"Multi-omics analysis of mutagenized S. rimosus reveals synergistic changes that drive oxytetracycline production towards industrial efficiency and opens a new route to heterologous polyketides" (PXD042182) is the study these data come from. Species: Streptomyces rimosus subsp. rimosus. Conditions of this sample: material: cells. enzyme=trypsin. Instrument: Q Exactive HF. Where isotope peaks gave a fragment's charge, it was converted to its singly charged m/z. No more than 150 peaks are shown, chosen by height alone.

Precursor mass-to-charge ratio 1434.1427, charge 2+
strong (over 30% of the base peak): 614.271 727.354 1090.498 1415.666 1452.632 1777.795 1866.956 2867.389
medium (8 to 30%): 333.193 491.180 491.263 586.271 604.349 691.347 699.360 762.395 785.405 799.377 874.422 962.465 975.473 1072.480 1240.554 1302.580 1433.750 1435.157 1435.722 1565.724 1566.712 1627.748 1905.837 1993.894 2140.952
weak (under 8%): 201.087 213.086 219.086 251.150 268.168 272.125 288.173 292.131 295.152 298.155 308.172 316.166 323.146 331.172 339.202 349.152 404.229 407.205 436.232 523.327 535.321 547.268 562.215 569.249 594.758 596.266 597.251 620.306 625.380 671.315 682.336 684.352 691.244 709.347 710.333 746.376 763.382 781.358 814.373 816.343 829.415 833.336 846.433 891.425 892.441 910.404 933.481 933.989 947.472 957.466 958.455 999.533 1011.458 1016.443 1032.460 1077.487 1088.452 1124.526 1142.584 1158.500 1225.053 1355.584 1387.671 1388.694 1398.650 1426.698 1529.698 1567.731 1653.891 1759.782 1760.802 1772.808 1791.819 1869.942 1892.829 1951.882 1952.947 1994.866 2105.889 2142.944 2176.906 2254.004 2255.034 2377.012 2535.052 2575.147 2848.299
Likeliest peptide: YQGAGHLFTDPDLPDYDAEAAESAWK
Confidence: very strong, 99%
Also possible: -
PTMs: none
Elemental formula: C129H179N31O44
Calculated monoisotopic mass: 2866.2722 Da
Precursor mass error: -0.5 ppm
Explained intensity: 65%
Backbone bonds with an ion: 19 of 25
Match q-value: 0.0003
Protein match: Dienelactone hydrolase family protein (SRIMR7_30695, A0ABY3Z904)
Taxon: Streptomyces rimosus
Precursor neutral mass: 2866.271 Da
Explained peaks: 333.193 y2 | 404.229 y3 | 491.263 y4 | 620.306 y5 | 691.347 y6 | 891.425 y8 | 962.465 y9 | 1077.487 y10 | 1240.554 y11 | 1355.584 y12 | 1452.632 y13 | 1565.724 y14 | 1777.795 y16 | 1892.829 y17 | 1993.894 y18 | 2140.952 y19 | 2254.004 y20 | 292.131 b2 | 349.152 b3 | 614.271 b6 | 727.354 b7 | 874.422 b8 | 975.473 b9 | 1090.498 b10 | 1302.580 b12 | 1415.666 b13 | 1627.748 b15 | 814.373 b15++ | 1905.837 b17 | 2377.012 b22 | 316.166 y2-NH3 | 1759.782 y16-H2O | 596.266 b6-H2O | 597.251 b6-NH3 | 709.347 b7-H2O | 710.333 b7-NH3 | 957.466 b9-H2O | 958.455 b9-NH3 | 1072.480 b10-H2O | 1398.650 b13-NH3 | 1772.808 b16-H2O | 699.360 a7 | 846.433 a8 | 947.472 a9 | 1387.671 a13 | 201.087 int(AE) | 213.086 int(DP) | 251.150 int(HL) | 272.125 int(AEA) | 308.172 int(GHL) | 323.146 int(GAGH) | 491.180 int(PDYD) | 562.215 int(PDYDA)